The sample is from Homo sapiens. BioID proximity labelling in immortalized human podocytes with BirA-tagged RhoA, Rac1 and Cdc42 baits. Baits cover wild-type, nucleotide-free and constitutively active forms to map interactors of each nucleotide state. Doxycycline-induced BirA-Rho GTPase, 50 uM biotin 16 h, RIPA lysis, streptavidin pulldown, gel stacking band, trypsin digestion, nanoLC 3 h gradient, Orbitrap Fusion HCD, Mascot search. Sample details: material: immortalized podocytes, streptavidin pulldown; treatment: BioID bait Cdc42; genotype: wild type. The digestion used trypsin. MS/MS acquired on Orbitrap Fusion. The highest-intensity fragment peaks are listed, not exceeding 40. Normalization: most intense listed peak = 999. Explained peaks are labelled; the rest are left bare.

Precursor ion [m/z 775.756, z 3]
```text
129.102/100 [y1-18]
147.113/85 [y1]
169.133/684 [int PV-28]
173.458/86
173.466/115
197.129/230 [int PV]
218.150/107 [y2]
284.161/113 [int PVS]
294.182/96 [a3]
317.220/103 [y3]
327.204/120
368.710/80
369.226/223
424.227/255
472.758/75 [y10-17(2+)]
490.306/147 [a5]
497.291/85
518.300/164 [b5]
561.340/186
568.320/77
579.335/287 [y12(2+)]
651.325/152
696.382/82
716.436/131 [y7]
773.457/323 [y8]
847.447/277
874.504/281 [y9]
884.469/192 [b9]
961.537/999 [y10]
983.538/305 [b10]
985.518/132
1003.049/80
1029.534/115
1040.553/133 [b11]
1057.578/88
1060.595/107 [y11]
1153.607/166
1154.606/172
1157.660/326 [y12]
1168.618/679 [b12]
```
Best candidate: [Gln->pyro-Glu]-QPIPVASHAVGQPVSTGGQTLVAK - high
Calculated mass: 2324.2488 Da
Bonds covered: 13 of 23
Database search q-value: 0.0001
Protein: Myocardin-related transcription factor B (MRTFB, Q9ULH7)
Organism: Homo sapiens
Stretches of unproven order: Q1-V5, A6-A9, G18-L21
Probably co-isolated: LAAAISEVVSQTPASTTQAGAPPR/3 at m/z 775.08, with b4 327.204, y3 369.226, y6 568.320, y7 696.382, y10 985.518, y12 1153.607